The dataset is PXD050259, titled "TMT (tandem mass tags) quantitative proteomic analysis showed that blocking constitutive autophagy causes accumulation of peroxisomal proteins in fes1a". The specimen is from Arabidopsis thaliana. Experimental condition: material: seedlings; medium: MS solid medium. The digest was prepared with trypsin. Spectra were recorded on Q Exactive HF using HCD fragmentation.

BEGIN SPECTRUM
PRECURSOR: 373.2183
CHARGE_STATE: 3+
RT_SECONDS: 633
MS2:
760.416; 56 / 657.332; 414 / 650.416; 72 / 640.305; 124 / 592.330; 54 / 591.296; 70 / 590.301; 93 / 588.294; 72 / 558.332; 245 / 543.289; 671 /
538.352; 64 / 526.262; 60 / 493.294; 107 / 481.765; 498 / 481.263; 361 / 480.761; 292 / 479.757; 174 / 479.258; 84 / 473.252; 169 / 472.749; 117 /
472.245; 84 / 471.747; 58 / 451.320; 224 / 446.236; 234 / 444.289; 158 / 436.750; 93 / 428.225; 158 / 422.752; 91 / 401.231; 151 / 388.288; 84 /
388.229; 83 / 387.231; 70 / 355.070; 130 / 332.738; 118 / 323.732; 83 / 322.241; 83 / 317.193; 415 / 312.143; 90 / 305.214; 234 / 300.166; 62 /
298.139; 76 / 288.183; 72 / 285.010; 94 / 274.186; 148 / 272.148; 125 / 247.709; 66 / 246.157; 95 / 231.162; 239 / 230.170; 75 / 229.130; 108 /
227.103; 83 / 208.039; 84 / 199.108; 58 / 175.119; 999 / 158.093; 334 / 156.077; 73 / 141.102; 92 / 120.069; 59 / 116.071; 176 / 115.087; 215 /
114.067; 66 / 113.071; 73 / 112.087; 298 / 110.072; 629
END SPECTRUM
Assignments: y1 = 175.119; y2 = 246.157; y3 = 317.193; y4 = 446.236; y5 = 543.289; y5 2+ = 272.148; y6 = 657.332; b1 2+ = 231.162; b2 2+ = 288.183; b4 2+ = 401.231; b5 2+ = 436.750; y1-NH3 = 158.093; y2-NH3 = 229.130; y3-NH3 = 300.166; y4-H2O = 428.225; y5-NH3 = 526.262; y6-NH3 = 640.305; b2-NH3 = 558.332; internal PE-CO = 199.108; internal PE = 227.103; internal PEA = 298.139; immonium R-NH3 = 112.087; whole tag = 305.214
Candidate: (tmtpro)-RNPEAAR - very high
PTMs: a TMTpro tag on the N-terminus
Molecular formula: C40[13C]7H81N15[15N]2O14
Precursor error: +0.6 ppm
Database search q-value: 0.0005
Measured neutral mass: 1116.633 Da
Residues whose order the peaks leave open: none